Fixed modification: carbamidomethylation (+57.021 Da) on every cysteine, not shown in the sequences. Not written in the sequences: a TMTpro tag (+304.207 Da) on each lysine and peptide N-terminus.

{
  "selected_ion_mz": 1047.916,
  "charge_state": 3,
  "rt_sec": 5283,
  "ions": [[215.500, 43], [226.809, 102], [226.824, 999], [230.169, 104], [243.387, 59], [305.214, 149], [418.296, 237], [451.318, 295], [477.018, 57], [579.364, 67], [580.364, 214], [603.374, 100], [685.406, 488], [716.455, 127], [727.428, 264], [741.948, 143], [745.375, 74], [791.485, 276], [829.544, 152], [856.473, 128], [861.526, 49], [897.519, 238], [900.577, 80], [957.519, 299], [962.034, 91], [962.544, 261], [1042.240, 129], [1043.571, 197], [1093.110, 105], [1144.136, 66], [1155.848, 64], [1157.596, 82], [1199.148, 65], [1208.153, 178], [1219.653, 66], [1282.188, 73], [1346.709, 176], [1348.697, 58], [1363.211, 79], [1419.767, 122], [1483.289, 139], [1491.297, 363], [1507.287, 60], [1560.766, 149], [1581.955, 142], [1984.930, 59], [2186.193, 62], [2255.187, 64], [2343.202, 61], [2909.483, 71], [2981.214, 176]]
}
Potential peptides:
- LGQLLATRPDLVPDEYVTEFEK, probability 99%
Formula: C131[13C]14H231N29[15N]4O43 | Calculated monoisotopic mass: 3140.7255 Da | Bond coverage: 17 of 21 | Neutral mass: 3140.726 Da | Residues whose order the peaks leave open: G2-Q3, T7-R8, P9-D10, P13-D14
Ions assigned:
305.214,tag ion
418.296,b1
451.318,y1
579.364,b8^2+
580.364,y2
603.374,b3
685.406,b10^2+
716.455,b4
727.428,y3
741.948,b11^2+
791.485,b12^2+
829.544,b5
856.473,y4
897.519,b14^2+
900.577,b6
957.519,y5
962.034,b15^2+
1042.240,precursor-NH3^3+
1043.571,b16^2+
1093.110,b17^2+
1199.148,b19-H2O^2+
1208.153,b19^2+
1219.653,y7
1348.697,y8
1560.766,y10
1581.955,b12

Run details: The sample was sourced from Bdellovibrio bacteriovorus HD100. Recorded for this sample: strain: HD100 and K-12 MG1655; material: cell pellet; genotype: wild type; medium: Ca/HEPES buffer. Protease: trypsin. For these measurements the instrument was Orbitrap Fusion Lumos.